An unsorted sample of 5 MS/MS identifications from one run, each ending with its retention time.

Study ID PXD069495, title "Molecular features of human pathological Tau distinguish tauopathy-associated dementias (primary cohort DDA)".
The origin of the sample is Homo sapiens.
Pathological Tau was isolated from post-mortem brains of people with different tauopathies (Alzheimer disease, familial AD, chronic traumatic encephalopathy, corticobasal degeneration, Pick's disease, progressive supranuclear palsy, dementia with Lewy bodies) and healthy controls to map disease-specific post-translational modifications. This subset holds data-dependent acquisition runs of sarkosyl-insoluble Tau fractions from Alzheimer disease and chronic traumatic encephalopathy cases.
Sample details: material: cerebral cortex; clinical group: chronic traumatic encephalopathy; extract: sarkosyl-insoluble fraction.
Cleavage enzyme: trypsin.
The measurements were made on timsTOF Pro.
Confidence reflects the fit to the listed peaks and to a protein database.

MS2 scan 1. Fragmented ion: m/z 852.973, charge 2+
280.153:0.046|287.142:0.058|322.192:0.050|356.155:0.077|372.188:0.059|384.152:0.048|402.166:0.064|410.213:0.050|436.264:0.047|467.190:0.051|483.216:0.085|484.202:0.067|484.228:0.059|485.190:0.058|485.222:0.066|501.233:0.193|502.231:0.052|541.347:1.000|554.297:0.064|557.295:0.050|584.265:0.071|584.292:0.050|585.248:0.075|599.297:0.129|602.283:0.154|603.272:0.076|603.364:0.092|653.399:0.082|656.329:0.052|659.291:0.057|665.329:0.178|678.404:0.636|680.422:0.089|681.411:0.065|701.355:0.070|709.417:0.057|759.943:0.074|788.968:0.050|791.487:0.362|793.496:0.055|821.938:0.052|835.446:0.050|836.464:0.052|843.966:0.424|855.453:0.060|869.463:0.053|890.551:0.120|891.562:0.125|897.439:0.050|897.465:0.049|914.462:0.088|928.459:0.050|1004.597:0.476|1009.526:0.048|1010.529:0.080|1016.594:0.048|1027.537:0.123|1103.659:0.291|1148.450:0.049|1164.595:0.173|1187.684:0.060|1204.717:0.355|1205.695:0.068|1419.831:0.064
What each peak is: 541.347 = y5; 678.404 = y6 +H; 791.487 = y7 +L; 890.551 = y8 +V; 1004.597 = y9 +N; 1103.659 = y10 +V; 1204.717 = y11 +T; 709.417 = y13^2 +NV; 759.943 = y14^2 +T; 402.166 = b4; 501.233 = b5 +V; 602.283 = b6 +T; 701.355 = b7 +V; 914.462 = b9 +NV; 1027.537 = b10 +L; 1164.595 = b11 +H; 1187.684 = y11-NH3; 384.152 = b4-H2O; 483.216 = b5-H2O; 484.202 = b5-NH3; 584.265 = b6-H2O; 585.248 = b6-NH3; 897.439 = b9-NH3; 1009.526 = b10-H2O; 1010.529 = b10-NH3; 843.966 = precursor-H2O^2; 372.188 = internal GTNV; 891.562 = y8 iso1
Candidate: EGTNVTVNVLHPGIVR
Estimated confidence: confident
RT (min): 53.8

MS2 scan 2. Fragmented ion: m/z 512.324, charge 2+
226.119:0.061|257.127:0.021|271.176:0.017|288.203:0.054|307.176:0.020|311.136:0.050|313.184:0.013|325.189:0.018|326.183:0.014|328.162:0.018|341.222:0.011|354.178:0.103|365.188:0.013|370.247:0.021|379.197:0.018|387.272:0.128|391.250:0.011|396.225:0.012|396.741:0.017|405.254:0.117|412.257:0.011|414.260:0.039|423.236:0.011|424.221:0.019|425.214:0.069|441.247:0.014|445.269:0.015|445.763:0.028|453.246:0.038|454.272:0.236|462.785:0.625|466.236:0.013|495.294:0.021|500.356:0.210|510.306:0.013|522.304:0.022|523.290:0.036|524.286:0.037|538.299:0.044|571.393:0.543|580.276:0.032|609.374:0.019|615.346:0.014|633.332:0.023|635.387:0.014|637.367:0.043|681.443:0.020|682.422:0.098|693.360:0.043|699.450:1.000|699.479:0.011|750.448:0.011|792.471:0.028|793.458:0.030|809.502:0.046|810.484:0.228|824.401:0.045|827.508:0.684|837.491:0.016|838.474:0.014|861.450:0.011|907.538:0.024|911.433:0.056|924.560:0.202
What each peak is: 288.203 = y2 +IR; 387.272 = y3 +V; 500.356 = y4 +L; 571.393 = y5 +A; 699.450 = y6 +Q; 827.508 = y7 +Q; 414.260 = y7^2; 924.560 = y8 +P; 462.785 = y8^2; 325.189 = b3 +VPQ; 453.246 = b4 +Q; 524.286 = b5 +A; 637.367 = b6 +L; 271.176 = y2-NH3; 370.247 = y3-NH3; 682.422 = y6-NH3; 810.484 = y7-NH3; 907.538 = y8-NH3; 454.272 = y8-NH3^2; 307.176 = b3-H2O; 609.374 = a6; 226.119 = internal PQ; 257.127 = internal QQ; 313.184 = internal QAL; 328.162 = internal QQA; 354.178 = internal PQQ; 412.257 = internal QALV; 425.214 = internal PQQA; 441.247 = internal QQAL; 538.299 = internal PQQAL
Candidate: VPQQALVIR
Estimated confidence: confident
RT (min): 36.6

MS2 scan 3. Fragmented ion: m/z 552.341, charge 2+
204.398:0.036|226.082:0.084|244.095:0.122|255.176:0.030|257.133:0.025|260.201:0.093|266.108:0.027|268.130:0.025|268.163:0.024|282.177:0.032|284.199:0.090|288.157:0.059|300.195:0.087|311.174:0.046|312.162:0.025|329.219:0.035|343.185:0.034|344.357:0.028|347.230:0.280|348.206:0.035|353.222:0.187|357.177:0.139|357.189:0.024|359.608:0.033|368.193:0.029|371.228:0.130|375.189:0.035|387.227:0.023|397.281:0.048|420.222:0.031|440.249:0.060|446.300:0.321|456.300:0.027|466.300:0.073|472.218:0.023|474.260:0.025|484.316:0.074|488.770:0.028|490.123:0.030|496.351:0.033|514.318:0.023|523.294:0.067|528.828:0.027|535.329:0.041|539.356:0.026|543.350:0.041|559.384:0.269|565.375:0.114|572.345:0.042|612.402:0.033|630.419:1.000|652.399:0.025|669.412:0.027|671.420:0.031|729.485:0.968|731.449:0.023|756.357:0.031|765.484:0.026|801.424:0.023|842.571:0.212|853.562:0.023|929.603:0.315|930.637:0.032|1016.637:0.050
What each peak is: 260.201 = y2 +LK; 347.230 = y3 +S; 446.300 = y4 +V; 559.384 = y5 +I; 630.419 = y6 +A; 729.485 = y7 +V; 842.571 = y8 +L; 929.603 = y9 +S; 1016.637 = y10 +S; 375.189 = b4; 474.260 = b5 +V; 329.219 = y3-H2O; 612.402 = y6-H2O; 456.300 = y9-H2O^2; 244.095 = b3-H2O; 357.177 = b4-H2O; 284.199 = internal LVA; 288.157 = internal SSL; 300.195 = internal SLV; 371.228 = internal SLVA; 387.227 = internal SSLV; 397.281 = internal LVAI
Candidate: SSSLVAIVSLK
Estimated confidence: confident
RT (min): 65.2

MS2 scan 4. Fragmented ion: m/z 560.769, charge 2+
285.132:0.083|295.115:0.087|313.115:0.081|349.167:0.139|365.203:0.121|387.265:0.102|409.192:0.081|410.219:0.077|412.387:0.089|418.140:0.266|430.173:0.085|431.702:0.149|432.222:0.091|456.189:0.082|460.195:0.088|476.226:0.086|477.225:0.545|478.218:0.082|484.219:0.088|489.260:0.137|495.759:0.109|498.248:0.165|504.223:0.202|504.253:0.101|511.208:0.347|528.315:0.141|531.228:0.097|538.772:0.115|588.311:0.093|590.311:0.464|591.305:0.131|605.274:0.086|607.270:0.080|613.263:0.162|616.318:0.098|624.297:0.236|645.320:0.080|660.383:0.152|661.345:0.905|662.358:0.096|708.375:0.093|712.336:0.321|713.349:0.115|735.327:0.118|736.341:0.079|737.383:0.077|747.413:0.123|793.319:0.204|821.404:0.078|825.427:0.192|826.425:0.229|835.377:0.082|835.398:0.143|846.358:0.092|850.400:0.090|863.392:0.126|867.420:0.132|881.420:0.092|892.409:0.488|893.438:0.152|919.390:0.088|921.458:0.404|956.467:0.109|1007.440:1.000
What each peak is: 349.167 = y2 +C(pam)R; 477.225 = y3 +Q; 590.311 = y4 +I; 661.345 = y5 +A; 835.398 = y6 +C(pam); 892.409 = y7 +G; 1007.440 = y8 +N(deam); 504.223 = y8^2; 460.195 = b4; 531.228 = b5 +A; 418.140 = internal N(deam)GC(pam)A
Candidate: IN(deam)GC(pam)AIQC(pam)R
Estimated confidence: confident
RT (min): 23.8

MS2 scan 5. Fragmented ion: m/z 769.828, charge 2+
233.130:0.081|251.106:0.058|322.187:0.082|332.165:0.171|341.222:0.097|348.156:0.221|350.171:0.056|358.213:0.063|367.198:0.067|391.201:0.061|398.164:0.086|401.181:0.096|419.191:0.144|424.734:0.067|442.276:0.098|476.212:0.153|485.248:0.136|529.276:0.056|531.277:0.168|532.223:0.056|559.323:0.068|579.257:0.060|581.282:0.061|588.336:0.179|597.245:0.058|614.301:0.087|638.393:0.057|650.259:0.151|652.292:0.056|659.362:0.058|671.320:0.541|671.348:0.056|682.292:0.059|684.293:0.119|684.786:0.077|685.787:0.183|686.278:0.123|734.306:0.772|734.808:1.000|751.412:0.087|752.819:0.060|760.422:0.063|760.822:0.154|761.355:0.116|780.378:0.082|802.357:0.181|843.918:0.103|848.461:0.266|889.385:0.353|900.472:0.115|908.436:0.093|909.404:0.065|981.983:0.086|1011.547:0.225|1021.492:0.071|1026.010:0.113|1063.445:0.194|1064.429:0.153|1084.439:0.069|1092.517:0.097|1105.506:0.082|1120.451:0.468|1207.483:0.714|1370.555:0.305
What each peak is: 322.187 = y2 +FR; 485.248 = y3 +Y; 614.301 = y4 +E; 671.320 = y5 +G; 802.357 = y6 +M; 889.385 = y7 +S; 1063.445 = y8 +C(pam); 532.223 = y8^2; 1120.451 = y9 +G; 1207.483 = y10 +S; 1370.555 = y11 +Y; 685.787 = y11^2; 734.306 = y12^2 +P; 332.165 = b3 +APY; 419.191 = b4 +S; 476.212 = b5 +G; 650.259 = b6 +C(pam); 401.181 = b4-H2O; 391.201 = a4; 760.822 = precursor-H2O^2; 348.156 = internal PYS; 734.808 = y12^2 iso1
Candidate: APYSGC(pam)SMGEYFR
Estimated confidence: confident
RT (min): 51.5